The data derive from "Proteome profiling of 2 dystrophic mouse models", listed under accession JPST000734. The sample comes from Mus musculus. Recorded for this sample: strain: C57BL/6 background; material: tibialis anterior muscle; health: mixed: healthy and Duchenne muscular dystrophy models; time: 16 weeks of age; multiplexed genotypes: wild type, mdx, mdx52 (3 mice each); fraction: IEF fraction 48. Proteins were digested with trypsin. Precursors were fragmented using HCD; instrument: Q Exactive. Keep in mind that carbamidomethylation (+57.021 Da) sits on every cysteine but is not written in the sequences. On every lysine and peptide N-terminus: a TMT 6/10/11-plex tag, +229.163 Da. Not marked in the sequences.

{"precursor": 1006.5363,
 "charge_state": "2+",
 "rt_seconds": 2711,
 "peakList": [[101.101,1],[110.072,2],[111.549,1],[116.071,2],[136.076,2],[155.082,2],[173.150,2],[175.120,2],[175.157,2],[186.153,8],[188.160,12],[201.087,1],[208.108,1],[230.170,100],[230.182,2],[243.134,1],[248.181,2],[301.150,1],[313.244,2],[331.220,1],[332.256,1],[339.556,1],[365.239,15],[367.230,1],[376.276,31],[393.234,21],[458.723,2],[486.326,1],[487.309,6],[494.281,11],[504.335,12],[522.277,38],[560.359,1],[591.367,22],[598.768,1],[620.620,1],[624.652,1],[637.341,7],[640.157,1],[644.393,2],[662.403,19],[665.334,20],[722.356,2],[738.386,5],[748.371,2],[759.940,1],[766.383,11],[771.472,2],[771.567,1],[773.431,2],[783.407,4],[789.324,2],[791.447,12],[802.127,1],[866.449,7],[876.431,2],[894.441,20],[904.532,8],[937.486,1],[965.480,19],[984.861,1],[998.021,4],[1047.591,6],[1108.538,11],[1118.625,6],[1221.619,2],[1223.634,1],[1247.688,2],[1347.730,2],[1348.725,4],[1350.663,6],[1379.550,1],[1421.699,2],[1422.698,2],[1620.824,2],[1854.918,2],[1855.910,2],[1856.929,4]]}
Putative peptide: YEE[Methyl]TQAE[Methyl]LEASQK
Reliability: 90%
Other contenders: none found
PTMs: methylation on E3 and methylation on E7 | Formula: C82[13C]8H144N18[15N]2O31 | Error: +3.2 ppm | Matched intensity: 84% | Cleavages seen: 12 of 12 | From protein: Myosin-4 (Myh4, Q5SX39) | Species: Mus musculus | Observed mass: 2011.058 Da
Fragment assignments: 136.076 = immonium Y; 201.087 = int. EA; 230.170 = tag ion; 243.134 = int. LE; 301.150 = int. TQA; 365.239 = a(1); 376.276 = y(1); 393.234 = b(1); 486.326 = y(2)-H2O; 487.309 = y(2)-NH3; 494.281 = a(2); 504.335 = y(2); 522.277 = b(2); 591.367 = y(3); 637.341 = a(3); 644.393 = y(4)-H2O; 662.403 = y(4); 665.334 = b(3); 738.386 = a(4); 748.371 = b(4)-H2O; 766.383 = b(4); 773.431 = y(5)-H2O; 791.447 = y(5); 866.449 = a(5); 876.431 = b(5)-H2O; 894.441 = b(5); 904.532 = y(6); 937.486 = a(6); 965.480 = b(6); 998.021 = p-NH3^2; 1047.591 = y(7); 1108.538 = b(7); 1118.625 = y(8); 1221.619 = b(8); 1347.730 = y(10); 1350.663 = b(9); 1421.699 = b(10); 1422.698 = b(10) iso1